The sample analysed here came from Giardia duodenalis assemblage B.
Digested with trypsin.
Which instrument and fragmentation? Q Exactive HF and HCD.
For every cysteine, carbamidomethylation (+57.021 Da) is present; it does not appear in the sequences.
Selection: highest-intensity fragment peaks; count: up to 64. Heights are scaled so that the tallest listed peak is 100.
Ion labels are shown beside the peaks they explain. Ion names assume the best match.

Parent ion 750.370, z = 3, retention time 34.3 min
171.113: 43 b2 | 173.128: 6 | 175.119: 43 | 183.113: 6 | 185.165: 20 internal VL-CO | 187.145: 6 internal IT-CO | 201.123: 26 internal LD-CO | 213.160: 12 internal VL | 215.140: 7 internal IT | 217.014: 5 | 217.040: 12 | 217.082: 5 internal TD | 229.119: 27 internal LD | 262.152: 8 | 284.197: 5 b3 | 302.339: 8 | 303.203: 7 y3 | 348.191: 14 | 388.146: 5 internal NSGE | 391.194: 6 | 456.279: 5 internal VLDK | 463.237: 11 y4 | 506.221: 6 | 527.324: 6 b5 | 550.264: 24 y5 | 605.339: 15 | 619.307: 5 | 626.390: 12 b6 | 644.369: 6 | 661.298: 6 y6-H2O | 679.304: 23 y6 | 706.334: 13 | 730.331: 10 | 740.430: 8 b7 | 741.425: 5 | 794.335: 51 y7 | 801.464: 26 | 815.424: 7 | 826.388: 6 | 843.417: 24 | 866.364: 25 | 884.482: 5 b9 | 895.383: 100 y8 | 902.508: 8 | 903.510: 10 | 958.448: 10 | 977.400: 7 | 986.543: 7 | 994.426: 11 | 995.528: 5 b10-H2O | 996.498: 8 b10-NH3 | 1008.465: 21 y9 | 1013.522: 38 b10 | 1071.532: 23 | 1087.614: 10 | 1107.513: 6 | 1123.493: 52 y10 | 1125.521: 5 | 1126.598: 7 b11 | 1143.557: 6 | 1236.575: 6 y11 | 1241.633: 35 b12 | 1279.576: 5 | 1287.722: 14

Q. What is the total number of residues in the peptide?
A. 21 amino acid residues.

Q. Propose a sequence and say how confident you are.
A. AVLDKVNSGEIDITDESCGVK, 99%

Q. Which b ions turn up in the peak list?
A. b2, b3, b5, b6, b7, b9, b10, b11 and b12.

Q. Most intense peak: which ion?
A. m/z 895.383, ion y8, the last 8 residues (TDESCGVK), charge 1+.

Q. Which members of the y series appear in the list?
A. y3, y4, y5, y6, y7, y8, y9, y10 and y11.